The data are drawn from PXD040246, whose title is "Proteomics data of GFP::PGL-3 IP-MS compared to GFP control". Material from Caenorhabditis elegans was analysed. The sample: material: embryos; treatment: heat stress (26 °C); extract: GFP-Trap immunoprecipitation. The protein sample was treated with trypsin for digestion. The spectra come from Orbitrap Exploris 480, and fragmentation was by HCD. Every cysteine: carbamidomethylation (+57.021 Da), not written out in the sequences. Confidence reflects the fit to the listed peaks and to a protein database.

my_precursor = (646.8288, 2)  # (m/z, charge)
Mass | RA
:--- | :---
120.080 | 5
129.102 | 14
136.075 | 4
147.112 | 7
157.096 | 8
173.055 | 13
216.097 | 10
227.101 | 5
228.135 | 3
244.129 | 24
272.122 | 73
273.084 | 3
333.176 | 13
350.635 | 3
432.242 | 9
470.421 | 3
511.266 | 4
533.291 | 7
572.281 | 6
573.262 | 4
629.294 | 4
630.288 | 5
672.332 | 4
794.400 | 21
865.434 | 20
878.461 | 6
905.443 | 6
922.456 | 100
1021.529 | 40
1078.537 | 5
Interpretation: DGVVGAFNTVGEK [secure, 99%]
Monoisotopic mass: 1291.6408 Da | Precursor error: +1.7 ppm | Backbone bonds with an ion: 9 of 12 | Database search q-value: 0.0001 | Organism: Caenorhabditis elegans | Measured neutral mass: 1291.643 Da | Order not fixed by the main ion series: D1-G2, F7-N8, G11-E12
Interpreted peaks:
- 147.112: y1
- 333.176: y3
- 432.242: y4
- 533.291: y5
- 794.400: y7
- 865.434: y8
- 922.456: y9
- 1021.529: y10
- 511.266: y10^2+
- 173.055: b2
- 272.122: b3
- 129.102: y1-H2O
- 244.129: a3
- 157.096: internal GV
- 216.097: internal NT
- 228.135: internal VGA
- 120.080: immonium F